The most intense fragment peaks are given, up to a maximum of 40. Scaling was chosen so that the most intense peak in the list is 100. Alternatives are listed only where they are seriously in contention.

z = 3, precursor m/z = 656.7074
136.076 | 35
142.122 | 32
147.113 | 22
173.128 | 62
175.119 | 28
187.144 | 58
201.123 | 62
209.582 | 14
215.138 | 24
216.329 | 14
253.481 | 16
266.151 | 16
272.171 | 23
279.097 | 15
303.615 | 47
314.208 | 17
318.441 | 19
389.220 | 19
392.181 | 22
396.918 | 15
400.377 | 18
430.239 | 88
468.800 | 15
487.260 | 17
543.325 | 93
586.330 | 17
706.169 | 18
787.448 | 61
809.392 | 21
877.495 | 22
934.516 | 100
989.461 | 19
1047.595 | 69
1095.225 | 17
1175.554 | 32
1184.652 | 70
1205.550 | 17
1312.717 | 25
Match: LTSLQLQHLFMILASPR
Estimated confidence: firm, 99%
Chemical formula: C90H150N24O23S
Calculated monoisotopic mass: 1967.1026 Da
Error: -1.2 ppm
Observed mass: 1967.100 Da
Order not fixed by the main ion series: L1-T2, S3-Q7, A14-S15
Fragment matches: 173.128 is internal SL-CO, 175.119 is y1, 187.144 is a2, 201.123 is internal SL, 215.138 is b2, 272.171 is y2, 430.239 is y4, 543.325 is y5, 787.448 is y7, 877.495 is y15++, 934.516 is y8, 1047.595 is y9, 1184.652 is y10, 1312.717 is b11

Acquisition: The sample material stems from Homo sapiens. Conditioned medium fractionated with 30 kDa and 3 kDa spin filters; cell lysate short SDS-PAGE and in-gel digestion; nanoUPLC C18 reversed phase coupled to a Q Exactive Plus, positive mode, top-12 HCD, label-free. Recorded for this sample: strain: primary adipose-derived stem cells; medium: StemPro E8 serum- and albumin-free medium; time: 24 h preconditioning; method: nanoUPLC C18 reversed phase, Q Exactive Plus, positive mode, label-free. The protease here was trypsin. Precursor fragmentation: HCD.